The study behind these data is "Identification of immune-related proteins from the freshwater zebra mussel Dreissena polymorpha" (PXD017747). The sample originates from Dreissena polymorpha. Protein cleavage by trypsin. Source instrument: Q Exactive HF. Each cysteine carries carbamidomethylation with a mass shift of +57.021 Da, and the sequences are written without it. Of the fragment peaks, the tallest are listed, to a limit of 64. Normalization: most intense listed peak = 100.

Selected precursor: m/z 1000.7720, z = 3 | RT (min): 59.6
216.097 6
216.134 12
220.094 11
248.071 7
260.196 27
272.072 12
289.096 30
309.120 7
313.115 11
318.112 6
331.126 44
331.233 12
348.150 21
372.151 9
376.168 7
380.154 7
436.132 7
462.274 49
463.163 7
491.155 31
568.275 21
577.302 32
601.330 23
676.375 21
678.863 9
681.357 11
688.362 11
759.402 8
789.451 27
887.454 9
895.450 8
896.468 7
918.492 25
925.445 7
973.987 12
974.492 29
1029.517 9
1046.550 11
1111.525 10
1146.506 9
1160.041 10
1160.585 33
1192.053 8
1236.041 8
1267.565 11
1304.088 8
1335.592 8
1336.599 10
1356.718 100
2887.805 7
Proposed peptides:
1) SDQCQCM[+15.9949]QSQCSKPVNQELVDMALK - confident
Molecular formula: C118H198N36O45S5; Theoretical neutral mass: 2999.2915 Da; Error: +0.9 ppm; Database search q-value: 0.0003; Source protein: NTR domain-containing protein (DPMN_187031, A0A9D4DN93); Location: 1361-1385; Residues whose order the peaks leave open: S1-Q3, Q5-C6, M7-Q8, S9-K13, P14-V15, L24-K25
Labelled peaks: 216.10 (internal QS), 216.13 (internal SK), 248.07 (internal CS), 260.20 (y2+), 289.10 (internal QC), 313.12 (b3-H2O+), 318.11 (internal DMA), 331.13 (b3+), 331.23 (y3+), 372.15 (internal NQE), 376.17 (internal CSK), 436.13 (internal QCM[+15.9949]), 462.27 (y4+), 463.16 (a4+), 491.16 (b4+), 568.28 (internal PVNQE), 577.30 (y5+), 676.38 (y6+), 678.86 (y12++), 681.36 (internal PVNQEL), 789.45 (y7+), 918.49 (y8+), 973.99 (y17++), 1029.52 (y9-NH3+), 1046.55 (y9+), 1111.53 (y19++), 1160.59 (y10+), 1335.59 (y22++), 1356.72 (y12+)